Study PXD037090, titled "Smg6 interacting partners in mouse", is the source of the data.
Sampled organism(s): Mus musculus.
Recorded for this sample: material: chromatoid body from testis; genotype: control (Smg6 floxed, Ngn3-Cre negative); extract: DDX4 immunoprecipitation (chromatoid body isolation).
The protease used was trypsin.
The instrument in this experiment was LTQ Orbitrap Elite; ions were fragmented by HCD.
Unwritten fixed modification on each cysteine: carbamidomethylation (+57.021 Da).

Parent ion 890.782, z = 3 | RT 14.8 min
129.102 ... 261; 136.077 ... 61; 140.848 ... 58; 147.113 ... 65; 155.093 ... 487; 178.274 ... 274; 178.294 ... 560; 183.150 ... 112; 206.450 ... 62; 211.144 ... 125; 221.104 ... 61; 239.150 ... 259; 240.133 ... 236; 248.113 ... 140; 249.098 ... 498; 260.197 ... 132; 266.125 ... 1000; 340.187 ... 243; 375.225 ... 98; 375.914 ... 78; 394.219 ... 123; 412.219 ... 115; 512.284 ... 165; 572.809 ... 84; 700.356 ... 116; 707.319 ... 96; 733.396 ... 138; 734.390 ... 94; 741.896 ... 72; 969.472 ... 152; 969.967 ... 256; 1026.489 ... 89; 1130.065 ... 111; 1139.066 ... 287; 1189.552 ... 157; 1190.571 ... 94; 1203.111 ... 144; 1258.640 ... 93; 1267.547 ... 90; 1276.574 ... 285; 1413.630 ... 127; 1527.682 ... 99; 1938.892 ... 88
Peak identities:
m/z 147.113: y1 +K
m/z 260.197: y2 +L
m/z 375.225: y3 +D
m/z 512.284: y4 +H
m/z 700.356: y6 +ST
m/z 1026.489: y8 +YY
m/z 1189.552: y9 +Y
m/z 1276.574: y10 +S
m/z 1413.630: y11 +H
m/z 707.319: y11²⁺
m/z 969.472: y16²⁺
m/z 1139.066: y19²⁺ +PLE
m/z 1203.111: y20²⁺ +K
m/z 266.125: b2 +HQ
m/z 394.219: b3 +K
m/z 733.396: b6 +PLE
m/z 572.809: b10²⁺
m/z 129.102: y1-H2O
m/z 1130.065: y19-H2O²⁺
m/z 1258.640: y21-NH3²⁺
m/z 248.113: b2-H2O
m/z 249.098: b2-NH3
m/z 183.150: PL-CO internal
m/z 211.144: PL internal
m/z 340.187: PLE internal
m/z 412.219: PSVQ internal
m/z 136.077: imm(Y)
m/z 969.967: y16²⁺ isotope
Peptide call: HQKPLEPSVQLHSYYYSTHDLK
Confidence: high
Modified residues: none; Calculated monoisotopic mass: 2669.3238 Da; Intensity explained: 67%; Cleavages seen: 13 of 21; From protein: Tudor domain-containing protein 6 (Tdrd6, P61407); Protein positions: 967-988; Measured neutral mass: 2669.324 Da; Residues the ladder does not order: H1-Q2, P4-E6, P7-Q10, S17-T18